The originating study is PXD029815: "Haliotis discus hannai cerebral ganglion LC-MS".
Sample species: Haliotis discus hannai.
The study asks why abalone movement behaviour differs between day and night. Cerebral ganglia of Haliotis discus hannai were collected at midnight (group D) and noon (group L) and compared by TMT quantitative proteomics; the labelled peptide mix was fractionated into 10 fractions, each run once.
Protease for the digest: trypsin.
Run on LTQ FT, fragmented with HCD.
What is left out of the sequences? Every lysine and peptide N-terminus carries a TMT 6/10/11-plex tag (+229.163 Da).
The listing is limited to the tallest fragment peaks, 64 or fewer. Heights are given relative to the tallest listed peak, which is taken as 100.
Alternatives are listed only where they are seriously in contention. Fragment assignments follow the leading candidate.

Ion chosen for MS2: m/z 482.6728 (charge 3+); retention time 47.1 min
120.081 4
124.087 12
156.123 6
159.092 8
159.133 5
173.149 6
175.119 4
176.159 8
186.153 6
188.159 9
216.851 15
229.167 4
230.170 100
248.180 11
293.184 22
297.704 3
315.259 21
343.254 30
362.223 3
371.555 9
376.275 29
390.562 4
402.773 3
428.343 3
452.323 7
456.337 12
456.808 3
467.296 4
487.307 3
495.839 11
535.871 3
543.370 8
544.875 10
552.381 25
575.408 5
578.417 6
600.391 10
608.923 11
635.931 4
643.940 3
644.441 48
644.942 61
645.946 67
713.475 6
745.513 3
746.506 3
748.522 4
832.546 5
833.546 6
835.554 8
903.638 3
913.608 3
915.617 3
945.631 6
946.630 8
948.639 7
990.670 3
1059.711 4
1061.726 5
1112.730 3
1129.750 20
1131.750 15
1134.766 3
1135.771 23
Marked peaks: 376.275 y1+, 903.638 y4+, 452.323 y4++, 990.670 y5+, 495.839 y5++, 552.381 y6++, 343.254 b1+, 456.337 b2+, 543.370 b3+, 600.391 b4+, 713.475 b5+, 535.871 b6++, 315.259 a1+, 428.343 a2+, 230.170 tag ion
Sequence: LLSGIKK (99%)
Formula: C59[13C]12H127N12[15N]3O15 | Calculated monoisotopic mass: 1444.9950 Da | Precursor error: +1.1 ppm | Explained intensity: 35% | Bond coverage: 6 of 6 | Protein match: Hemocyanin type 1 (A0A7R6RYX0) | Observed mass: 1444.997 Da | Specificity: one end was not made by the enzyme | Order taken from the database: none